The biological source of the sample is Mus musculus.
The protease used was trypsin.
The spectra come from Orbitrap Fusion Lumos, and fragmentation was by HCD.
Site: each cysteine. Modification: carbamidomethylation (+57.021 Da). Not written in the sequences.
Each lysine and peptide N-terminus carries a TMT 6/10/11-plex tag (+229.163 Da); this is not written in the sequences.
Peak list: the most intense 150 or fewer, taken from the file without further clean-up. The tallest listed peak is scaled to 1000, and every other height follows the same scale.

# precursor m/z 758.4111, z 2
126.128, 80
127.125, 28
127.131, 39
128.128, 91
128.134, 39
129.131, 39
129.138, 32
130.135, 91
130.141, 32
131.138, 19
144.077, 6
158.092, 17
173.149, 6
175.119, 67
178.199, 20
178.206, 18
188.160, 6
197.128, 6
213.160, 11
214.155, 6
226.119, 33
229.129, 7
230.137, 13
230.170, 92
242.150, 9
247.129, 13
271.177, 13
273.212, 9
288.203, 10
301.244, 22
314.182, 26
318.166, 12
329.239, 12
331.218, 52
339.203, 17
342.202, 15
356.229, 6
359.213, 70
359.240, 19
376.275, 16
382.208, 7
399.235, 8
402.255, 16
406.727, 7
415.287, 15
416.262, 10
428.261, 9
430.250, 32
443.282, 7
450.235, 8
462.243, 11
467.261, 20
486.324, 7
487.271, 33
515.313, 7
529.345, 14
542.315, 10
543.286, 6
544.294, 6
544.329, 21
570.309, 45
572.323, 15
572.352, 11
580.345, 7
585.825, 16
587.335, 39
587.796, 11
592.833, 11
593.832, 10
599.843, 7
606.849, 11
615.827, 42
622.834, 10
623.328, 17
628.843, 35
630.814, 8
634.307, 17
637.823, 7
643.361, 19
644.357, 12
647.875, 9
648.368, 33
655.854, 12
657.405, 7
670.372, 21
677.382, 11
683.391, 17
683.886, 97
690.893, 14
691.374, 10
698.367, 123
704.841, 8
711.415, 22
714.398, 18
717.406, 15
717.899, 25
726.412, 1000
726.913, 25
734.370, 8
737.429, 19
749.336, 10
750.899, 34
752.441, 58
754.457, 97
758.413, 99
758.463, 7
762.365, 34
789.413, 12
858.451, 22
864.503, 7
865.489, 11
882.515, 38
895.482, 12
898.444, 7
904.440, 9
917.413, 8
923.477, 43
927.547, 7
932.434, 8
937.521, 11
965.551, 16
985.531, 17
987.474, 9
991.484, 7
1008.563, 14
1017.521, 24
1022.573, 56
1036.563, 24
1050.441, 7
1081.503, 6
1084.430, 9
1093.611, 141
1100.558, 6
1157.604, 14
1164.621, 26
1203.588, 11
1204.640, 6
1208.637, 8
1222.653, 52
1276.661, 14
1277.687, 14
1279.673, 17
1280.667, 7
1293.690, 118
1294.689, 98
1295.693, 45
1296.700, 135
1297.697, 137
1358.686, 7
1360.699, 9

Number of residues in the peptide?
Length: 11 residues.

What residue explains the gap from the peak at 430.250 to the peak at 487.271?
Taking the difference yields 57.021, in agreement with glycine (G), residue mass 57.021.

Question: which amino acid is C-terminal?
R, that is, arginine.

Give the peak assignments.
* 175.12 = y1
* 288.20 = y2
* 416.26 = y3
* 529.35 = y4
* 657.41 = y5
* 754.46 = y6
* 882.52 = y7
* 1157.60 = y10
* 359.21 = b1
* 430.25 = b2
* 487.27 = b3
* 634.31 = b4
* 762.37 = b5
* 987.47 = b7
* 1100.56 = b8
* 158.09 = y1-NH3
* 271.18 = y2-NH3
* 399.24 = y3-NH3
* 737.43 = y6-NH3
* 865.49 = y7-NH3
* 965.55 = y8-CH4SO
* 1022.57 = y9-CH4SO
* 1093.61 = y10-CH4SO
* 570.31 = b4-CH4SO
* 698.37 = b5-CH4SO
* 923.48 = b7-CH4SO
* 1036.56 = b8-CH4SO
* 1164.62 = b9-CH4SO
* 331.22 = a1
* 402.26 = a2
* 734.37 = a5
* 726.41 = p-CH4SO++
* 758.41 = p++
* 230.17 = tag ion
* 126.13 = reporter ion
* 127.13 = reporter ion
* 127.13 = reporter ion
* 128.13 = reporter ion
* 128.13 = reporter ion
* 129.13 = reporter ion
* 129.14 = reporter ion
* 130.14 = reporter ion
* 130.14 = reporter ion
* 131.14 = reporter ion
* 726.91 = p-CH4SO++ isotope

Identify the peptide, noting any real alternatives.
- EAGM(ox)QPQLQIR: 99%

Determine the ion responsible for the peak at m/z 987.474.
At m/z 987.474: b7, corresponding to the first 7 residues (EAGMQPQ), charge 1+.

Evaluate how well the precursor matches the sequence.
Calculated m/z 758.4112 implies an error of -0.1 ppm.